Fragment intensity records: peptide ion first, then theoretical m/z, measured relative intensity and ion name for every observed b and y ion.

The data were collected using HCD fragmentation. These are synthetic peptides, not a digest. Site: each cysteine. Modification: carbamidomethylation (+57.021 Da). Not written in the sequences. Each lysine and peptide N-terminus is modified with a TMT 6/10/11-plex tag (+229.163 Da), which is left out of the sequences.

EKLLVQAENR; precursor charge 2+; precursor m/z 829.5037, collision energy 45
175.12 | 849 y1+
289.16 | 999 y2+
359.21 | 569 b1+
418.20 | 100 y3+
489.24 | 200 y4+
521.36 | 430 b5++
585.39 | 450 b6++
617.30 | 150 y5+
620.91 | 90 b7++
650.40 | 30 y9++
716.37 | 120 y6+
716.47 | 559 b2+
829.55 | 549 b3+
942.64 | 470 b4+
1041.71 | 280 b5+
1169.77 | 160 b6+
1299.79 | 120 y9+

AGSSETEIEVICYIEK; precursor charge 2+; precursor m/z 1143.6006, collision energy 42
301.21 | 470 b1+
358.23 | 250 b2+
376.28 | 929 y1+
445.26 | 280 b3+
505.32 | 420 y2+
532.29 | 250 b4+
618.40 | 270 y3+
661.34 | 420 b5+
762.38 | 280 b6+
781.47 | 150 y4+
891.43 | 999 b7+
941.50 | 230 y5+
1004.51 | 340 b8+
1133.55 | 480 b9+
1232.62 | 210 b10+

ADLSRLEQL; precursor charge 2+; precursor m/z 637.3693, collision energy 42
132.10 | 120 y1+
260.16 | 90 y2+
301.21 | 240 b1+
386.73 | 420 b5++
389.20 | 20 y3+
416.23 | 999 b2+
443.27 | 60 b6++
507.79 | 350 b7++
529.32 | 460 b3+
571.82 | 120 b8++
616.35 | 240 b4+
658.39 | 40 y5+
745.42 | 230 y6+
772.45 | 10 b5+
858.50 | 440 y7+
973.53 | 90 y8+
1014.58 | 20 b7+

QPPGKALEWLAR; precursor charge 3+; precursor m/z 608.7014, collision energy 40
175.12 | 509 y1+
246.16 | 50 y2+
358.23 | 739 b1+
359.24 | 120 y3+
455.28 | 40 b2+
483.81 | 70 b5++
519.33 | 120 b6++
545.32 | 210 y4+
575.87 | 80 b7++
608.37 | 370 y8++
636.88 | 80 y9++
640.39 | 340 b8++
674.36 | 50 y5+
685.41 | 430 y10++
733.43 | 170 b9++
733.94 | 999 y11++
787.45 | 60 y6+
789.97 | 70 b10++
825.49 | 100 b11++
858.48 | 80 y7+
1272.76 | 40 y9+
1369.82 | 80 y10+
1466.87 | 50 y11+

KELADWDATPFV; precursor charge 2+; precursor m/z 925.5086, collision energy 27
265.15 | 110 y2+
362.21 | 859 y3+
463.26 | 100 y4+
587.43 | 20 b1+
601.35 | 30 b6++
658.87 | 410 b7++
694.38 | 300 b8++
716.47 | 20 b2+
744.91 | 999 b9++
793.43 | 40 b10++
829.55 | 20 b3+
835.40 | 20 y7+
866.97 | 150 b11++
900.59 | 30 b4+
1015.62 | 110 b5+
1201.70 | 20 b6+
1316.73 | 70 b7+
1387.76 | 60 b8+
1488.81 | 260 b9+